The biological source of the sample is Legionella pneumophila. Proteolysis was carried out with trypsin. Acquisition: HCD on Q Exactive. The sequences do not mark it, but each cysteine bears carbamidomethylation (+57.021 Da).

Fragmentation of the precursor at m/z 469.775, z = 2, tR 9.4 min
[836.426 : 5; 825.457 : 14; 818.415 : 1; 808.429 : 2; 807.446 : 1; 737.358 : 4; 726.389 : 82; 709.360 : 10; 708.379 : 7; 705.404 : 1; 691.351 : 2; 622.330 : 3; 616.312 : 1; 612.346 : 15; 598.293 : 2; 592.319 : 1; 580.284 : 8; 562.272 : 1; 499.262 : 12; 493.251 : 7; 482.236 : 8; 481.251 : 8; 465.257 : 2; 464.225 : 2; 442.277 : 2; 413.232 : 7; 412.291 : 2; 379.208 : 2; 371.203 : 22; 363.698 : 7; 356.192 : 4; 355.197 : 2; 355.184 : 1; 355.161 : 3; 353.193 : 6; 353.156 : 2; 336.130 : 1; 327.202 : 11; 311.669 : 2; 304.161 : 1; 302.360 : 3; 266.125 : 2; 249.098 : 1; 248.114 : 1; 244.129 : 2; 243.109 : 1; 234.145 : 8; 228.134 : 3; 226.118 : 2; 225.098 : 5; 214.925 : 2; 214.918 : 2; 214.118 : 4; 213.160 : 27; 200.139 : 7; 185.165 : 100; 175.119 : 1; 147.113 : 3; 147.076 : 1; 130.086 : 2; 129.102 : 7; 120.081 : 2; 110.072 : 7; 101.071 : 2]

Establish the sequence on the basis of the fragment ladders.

Precursor neutral mass is 937.535 Da (m/z 469.775, charge state 2+).

The y-ion series, read from the C-terminus, with a start of 19.018 (water plus a proton):
y1 147.113: +128.095 = K
y2 234.145: +87.032 = S
y3 371.203: +137.058 = H
y4 499.262: +128.059 = Q
y5 612.346: +113.084 = L/I
y6 726.389: +114.043 = N
y7 825.457: +99.068 = V
MH+ exceeds the last y ion by 113.09, corresponding to L/I

With a proton (1.007) as the starting point, the b ladder from the N-terminus reads:
b2 213.160: +212.153 = a gap that fits L/I + V (order open)
b3 327.202: +114.042 = N
b? 705.404: +378.202 = an open gap
Gap from the last b ion to MH+ - H2O: 215.13 = a gap that fits K + S (order open)

Peptide match LVNIQHSK; calc. mass 937.535 Da. The mass differences alone cannot distinguish L from I.

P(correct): 0.99
Fragment ions: 147.113 y1; 234.145 y2; 371.203 y3; 499.262 y4; 612.346 y5; 726.389 y6; 363.698 y6²⁺; 825.457 y7; 413.232 y7²⁺; 213.160 b2; 327.202 b3; 705.404 b6; 129.102 y1-H2O; 130.086 y1-NH3; 353.193 y3-H2O; 481.251 y4-H2O; 482.236 y4-NH3; 708.379 y6-H2O; 709.360 y6-NH3; 355.184 y6-NH3²⁺; 807.446 y7-H2O; 808.429 y7-NH3; 185.165 a2; 200.139 int. NI-CO; 214.118 int. VN; 225.098 int. HS; 228.134 int. NI; 266.125 int. QH; 353.156 int. QHS; 356.192 int. NIQ; 379.208 int. IQH; 493.251 int. NIQH; 101.071 imm. Q; 110.072 imm. H